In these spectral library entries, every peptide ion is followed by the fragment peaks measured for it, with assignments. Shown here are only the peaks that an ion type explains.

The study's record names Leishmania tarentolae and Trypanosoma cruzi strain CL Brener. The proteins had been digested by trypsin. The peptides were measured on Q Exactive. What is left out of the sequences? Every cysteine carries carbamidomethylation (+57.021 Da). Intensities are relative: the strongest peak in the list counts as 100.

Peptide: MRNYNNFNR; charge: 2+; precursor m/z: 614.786
mz:104.053 int:67.8 ion:immonium M
mz:112.087 int:23.2 ion:immonium R-NH3
mz:120.081 int:28.3 ion:immonium F
mz:175.119 int:84.1 ion:y1
mz:271.122 int:64.0 ion:b2-NH3
mz:272.134 int:12.0 ion:y2-NH3
mz:288.150 int:33.1 ion:b2
mz:540.753 int:10.6 ion:y8-NH3^2+
mz:550.279 int:10.6 ion:y4
mz:605.781 int:28.3 ion:precursor-H2O^2+
mz:606.276 int:100.0 ion:precursor-NH3^2+
mz:664.315 int:31.8 ion:y5
mz:679.299 int:13.1 ion:b5
mz:793.339 int:29.7 ion:b6
mz:827.378 int:29.9 ion:y6
mz:912.415 int:11.1 ion:a7
mz:940.408 int:13.2 ion:b7
mz:941.427 int:96.0 ion:y7
mz:1054.446 int:36.0 ion:b8
mz:1080.492 int:11.5 ion:y8-NH3
Confidence: firm

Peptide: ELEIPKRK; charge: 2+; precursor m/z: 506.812
mz:84.081 int:5.6 ion:immonium K-NH3
mz:86.097 int:38.5 ion:immonium L/I
mz:102.056 int:12.2 ion:a1
mz:215.140 int:59.8 ion:a2
mz:225.124 int:11.1 ion:b2-H2O
mz:243.135 int:11.5 ion:b2
mz:354.167 int:19.6 ion:b3-H2O
mz:372.177 int:29.4 ion:b3
mz:376.744 int:7.4 ion:y6-H2O^2+
mz:382.257 int:7.1 ion:internal PKR
mz:385.753 int:16.4 ion:y6^2+
mz:433.761 int:18.2 ion:b7^2+
mz:442.292 int:7.5 ion:y7^2+
mz:497.807 int:45.4 ion:precursor-H2O^2+
mz:528.363 int:100.0 ion:y4
mz:641.442 int:25.5 ion:y5
mz:770.487 int:29.5 ion:y6
Confidence: firm

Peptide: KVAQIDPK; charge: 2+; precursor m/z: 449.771
mz:70.066 int:12.0 ion:immonium P
mz:84.081 int:34.5 ion:immonium K-NH3
mz:101.108 int:7.6 ion:a1
mz:129.103 int:40.9 ion:y1-H2O
mz:130.087 int:2.2 ion:y1-NH3
mz:147.113 int:13.9 ion:y1
mz:200.103 int:9.3 ion:internal AQ
mz:200.176 int:1.2 ion:a2
mz:210.161 int:1.7 ion:b2-H2O
mz:211.145 int:1.3 ion:b2-NH3
mz:226.155 int:14.5 ion:y2-H2O
mz:227.139 int:1.7 ion:y2-NH3
mz:228.171 int:2.3 ion:b2
mz:244.166 int:100.0 ion:y2
mz:299.172 int:2.5 ion:internal VAQ
mz:299.208 int:2.0 ion:b3
mz:313.187 int:2.4 ion:internal AQI
mz:357.177 int:3.0 ion:internal QID
mz:359.193 int:1.3 ion:y3
mz:410.238 int:2.0 ion:b4-NH3
mz:428.215 int:6.6 ion:internal AQID
mz:540.351 int:1.6 ion:b5
mz:627.386 int:1.6 ion:a6
mz:638.355 int:2.2 ion:b6-NH3
mz:655.379 int:17.6 ion:b6
mz:671.374 int:5.6 ion:y6
mz:770.443 int:2.4 ion:y7
Confidence: firm

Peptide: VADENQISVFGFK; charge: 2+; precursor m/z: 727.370
mz:120.081 int:5.9 ion:immonium F
mz:129.103 int:6.8 ion:y1-H2O
mz:143.118 int:47.4 ion:a2
mz:147.113 int:15.6 ion:y1
mz:171.113 int:47.5 ion:b2
mz:243.110 int:7.0 ion:internal NQ
mz:245.077 int:16.1 ion:internal DE
mz:286.139 int:34.5 ion:b3
mz:294.183 int:4.9 ion:y2
mz:351.203 int:41.4 ion:y3
mz:359.119 int:5.2 ion:internal DEN
mz:415.180 int:6.7 ion:b4
mz:498.271 int:64.9 ion:y4
mz:597.340 int:19.2 ion:y5
mz:640.257 int:7.8 ion:b6-NH3
mz:657.286 int:8.0 ion:b6
mz:684.370 int:100.0 ion:y6
mz:797.453 int:69.1 ion:y7
mz:908.486 int:17.4 ion:y8-NH3
mz:925.514 int:24.2 ion:y8
mz:1039.559 int:34.0 ion:y9
mz:1151.576 int:7.0 ion:y10-NH3
mz:1168.604 int:16.4 ion:y10
mz:1266.608 int:6.6 ion:y11-NH3
mz:1283.622 int:36.0 ion:y11
mz:1354.645 int:17.5 ion:y12
Confidence: firm